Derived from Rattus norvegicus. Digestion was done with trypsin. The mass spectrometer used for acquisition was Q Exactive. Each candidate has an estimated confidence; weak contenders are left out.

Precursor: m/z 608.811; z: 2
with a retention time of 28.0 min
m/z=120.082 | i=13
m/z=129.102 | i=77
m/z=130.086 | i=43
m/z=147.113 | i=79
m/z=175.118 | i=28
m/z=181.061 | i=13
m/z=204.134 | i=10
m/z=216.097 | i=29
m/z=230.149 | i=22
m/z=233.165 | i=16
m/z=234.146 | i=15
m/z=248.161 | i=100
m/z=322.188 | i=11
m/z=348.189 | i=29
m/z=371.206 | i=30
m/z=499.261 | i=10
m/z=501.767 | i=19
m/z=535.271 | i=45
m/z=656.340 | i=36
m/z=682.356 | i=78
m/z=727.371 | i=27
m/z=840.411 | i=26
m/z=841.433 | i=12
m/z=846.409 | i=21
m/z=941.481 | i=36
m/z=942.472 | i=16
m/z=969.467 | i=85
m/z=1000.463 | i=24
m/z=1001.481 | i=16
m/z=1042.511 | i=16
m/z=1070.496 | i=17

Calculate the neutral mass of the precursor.
A neutral mass of 1215.607 Da follows from (m/z − 1.00728) × 2.

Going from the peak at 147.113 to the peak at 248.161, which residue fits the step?
The interval measures 101.048 and matches threonine (T), residue mass 101.048.

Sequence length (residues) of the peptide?
It has 11 residues.

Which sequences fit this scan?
{"VDRPVDTGETK": "99%"}

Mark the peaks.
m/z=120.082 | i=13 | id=?
m/z=129.102 | i=77 | id=y1-H2O
m/z=130.086 | i=43 | id=y1-NH3
m/z=147.113 | i=79 | id=y1
m/z=175.118 | i=28 | id=?
m/z=181.061 | i=13 | id=?
m/z=204.134 | i=10 | id=?
m/z=216.097 | i=29 | id=?
m/z=230.149 | i=22 | id=y2-H2O
m/z=233.165 | i=16 | id=?
m/z=234.146 | i=15 | id=?
m/z=248.161 | i=100 | id=y2
m/z=322.188 | i=11 | id=?
m/z=348.189 | i=29 | id=?
m/z=371.206 | i=30 | id=b3
m/z=499.261 | i=10 | id=?
m/z=501.767 | i=19 | id=y9^2
m/z=535.271 | i=45 | id=y5
m/z=656.340 | i=36 | id=?
m/z=682.356 | i=78 | id=b6
m/z=727.371 | i=27 | id=?
m/z=840.411 | i=26 | id=b8
m/z=841.433 | i=12 | id=?
m/z=846.409 | i=21 | id=y8
m/z=941.481 | i=36 | id=?
m/z=942.472 | i=16 | id=?
m/z=969.467 | i=85 | id=b9
m/z=1000.463 | i=24 | id=?
m/z=1001.481 | i=16 | id=?
m/z=1042.511 | i=16 | id=a10
m/z=1070.496 | i=17 | id=b10

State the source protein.
Titin (Ttn, A0A8I5ZUN3), residues 1475 to 1485.

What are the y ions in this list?
y1, y2, y5, y8 and y9.